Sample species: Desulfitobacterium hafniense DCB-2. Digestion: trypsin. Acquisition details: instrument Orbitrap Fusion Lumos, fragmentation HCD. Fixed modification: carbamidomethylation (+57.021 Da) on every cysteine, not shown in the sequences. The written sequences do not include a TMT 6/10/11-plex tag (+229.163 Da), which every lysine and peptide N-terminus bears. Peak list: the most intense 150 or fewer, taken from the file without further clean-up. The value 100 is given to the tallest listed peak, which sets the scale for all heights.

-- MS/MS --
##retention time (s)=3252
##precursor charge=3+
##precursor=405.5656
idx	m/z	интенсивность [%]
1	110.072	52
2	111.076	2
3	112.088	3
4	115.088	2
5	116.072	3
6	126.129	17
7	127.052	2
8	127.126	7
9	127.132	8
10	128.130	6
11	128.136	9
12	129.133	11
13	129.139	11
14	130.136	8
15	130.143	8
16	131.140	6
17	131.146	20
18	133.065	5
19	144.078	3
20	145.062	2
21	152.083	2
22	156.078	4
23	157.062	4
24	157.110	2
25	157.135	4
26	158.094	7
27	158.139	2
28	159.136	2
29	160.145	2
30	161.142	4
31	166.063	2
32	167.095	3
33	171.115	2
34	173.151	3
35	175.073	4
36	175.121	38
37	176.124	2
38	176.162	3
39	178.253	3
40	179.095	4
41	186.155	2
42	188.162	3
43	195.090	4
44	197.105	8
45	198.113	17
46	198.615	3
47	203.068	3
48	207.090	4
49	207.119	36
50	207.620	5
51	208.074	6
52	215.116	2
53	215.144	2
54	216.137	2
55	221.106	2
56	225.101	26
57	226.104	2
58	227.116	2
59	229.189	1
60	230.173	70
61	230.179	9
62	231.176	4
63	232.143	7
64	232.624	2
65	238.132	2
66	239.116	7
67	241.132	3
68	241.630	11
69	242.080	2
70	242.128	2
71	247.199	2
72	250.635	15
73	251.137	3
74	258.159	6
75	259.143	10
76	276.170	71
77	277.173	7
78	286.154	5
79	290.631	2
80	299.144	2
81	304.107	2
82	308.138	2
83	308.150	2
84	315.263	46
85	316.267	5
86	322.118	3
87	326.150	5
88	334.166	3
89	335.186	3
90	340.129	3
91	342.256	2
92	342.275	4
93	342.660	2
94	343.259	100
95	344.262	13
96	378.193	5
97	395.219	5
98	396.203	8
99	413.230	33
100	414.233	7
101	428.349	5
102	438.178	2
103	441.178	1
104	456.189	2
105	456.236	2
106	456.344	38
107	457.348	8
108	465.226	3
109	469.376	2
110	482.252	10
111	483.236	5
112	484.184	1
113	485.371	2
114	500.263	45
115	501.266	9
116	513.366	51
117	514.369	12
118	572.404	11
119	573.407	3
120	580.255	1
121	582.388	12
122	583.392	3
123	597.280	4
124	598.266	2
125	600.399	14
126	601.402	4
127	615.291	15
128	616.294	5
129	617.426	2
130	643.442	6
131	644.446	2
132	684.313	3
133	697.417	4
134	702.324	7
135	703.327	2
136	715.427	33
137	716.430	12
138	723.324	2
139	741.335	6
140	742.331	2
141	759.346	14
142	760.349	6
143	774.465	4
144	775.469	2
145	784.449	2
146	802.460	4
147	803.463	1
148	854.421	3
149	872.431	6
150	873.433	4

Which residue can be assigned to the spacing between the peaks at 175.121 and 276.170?
The match is threonine (T): gap 101.049, residue mass 101.048.

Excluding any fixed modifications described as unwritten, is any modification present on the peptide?
Modifications to report: none.

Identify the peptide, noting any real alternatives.
ILGSDSHTR
Confidence in the match: firm, 99%

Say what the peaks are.
m/z 175.121: y(1)
m/z 276.170: y(2)
m/z 413.230: y(3)
m/z 207.119: y(3)²⁺
m/z 500.263: y(4)
m/z 250.635: y(4)²⁺
m/z 615.291: y(5)
m/z 308.150: y(5)²⁺
m/z 702.324: y(6)
m/z 759.346: y(7)
m/z 872.431: y(8)
m/z 343.259: b(1)
m/z 456.344: b(2)
m/z 513.366: b(3)
m/z 600.399: b(4)
m/z 715.427: b(5)
m/z 802.460: b(6)
m/z 157.110: y(1)-H2O
m/z 158.094: y(1)-NH3
m/z 258.159: y(2)-H2O
m/z 259.143: y(2)-NH3
m/z 395.219: y(3)-H2O
m/z 396.203: y(3)-NH3
m/z 198.113: y(3)-H2O²⁺
m/z 482.252: y(4)-H2O
m/z 483.236: y(4)-NH3
m/z 241.630: y(4)-H2O²⁺
m/z 597.280: y(5)-H2O
m/z 598.266: y(5)-NH3
m/z 299.144: y(5)-H2O²⁺
m/z 684.313: y(6)-H2O
m/z 342.660: y(6)-H2O²⁺
m/z 741.335: y(7)-H2O
m/z 854.421: y(8)-H2O
m/z 582.388: b(4)-H2O
m/z 697.417: b(5)-H2O
m/z 784.449: b(6)-H2O
m/z 315.263: a(1)
m/z 428.349: a(2)
m/z 485.371: a(3)
m/z 572.404: a(4)
m/z 774.465: a(6)
m/z 127.052: int(GS-H2O)
m/z 145.062: int(GS)
m/z 171.115: int(LG)
m/z 175.073: int(SD-CO)
m/z 197.105: int(SH-CO)
m/z 203.068: int(SD)
m/z 207.090: int(SH-H2O)
m/z 221.106: int(HT-H2O)
m/z 225.101: int(SH)
m/z 239.116: int(HT)
m/z 308.138: int(SHT-H2O)
m/z 322.118: int(DSH-H2O)
m/z 326.150: int(SHT)
m/z 340.129: int(DSH)
m/z 441.178: int(DSHT)
m/z 110.072: imm H
m/z 112.088: imm R-NH3
m/z 230.173: intact tag
m/z 126.129: reporter ion
m/z 127.126: reporter ion
m/z 127.132: reporter ion
m/z 128.130: reporter ion
m/z 128.136: reporter ion
m/z 129.133: reporter ion
m/z 129.139: reporter ion
m/z 130.136: reporter ion
m/z 130.143: reporter ion
m/z 131.140: reporter ion
m/z 131.146: reporter ion
m/z 111.076: imm H isotope
m/z 176.124: y(1) isotope
m/z 198.615: y(3)-H2O²⁺ isotope
m/z 207.620: y(3)²⁺ isotope
m/z 226.104: int(SH) isotope
m/z 231.176: intact tag isotope
m/z 251.137: y(4)²⁺ isotope
m/z 277.173: y(2) isotope
m/z 316.267: a(1) isotope
m/z 344.262: b(1) isotope
m/z 414.233: y(3) isotope
m/z 457.348: b(2) isotope
m/z 501.266: y(4) isotope
m/z 514.369: b(3) isotope
m/z 573.407: a(4) isotope
m/z 583.392: b(4)-H2O isotope
m/z 601.402: b(4) isotope
m/z 616.294: y(5) isotope
m/z 703.327: y(6) isotope
m/z 716.430: b(5) isotope
m/z 760.349: y(7) isotope
m/z 775.469: a(6) isotope
m/z 803.463: b(6) isotope
m/z 873.433: y(8) isotope

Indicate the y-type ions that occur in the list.
y1, y2, y3, y4, y5, y6, y7 and y8.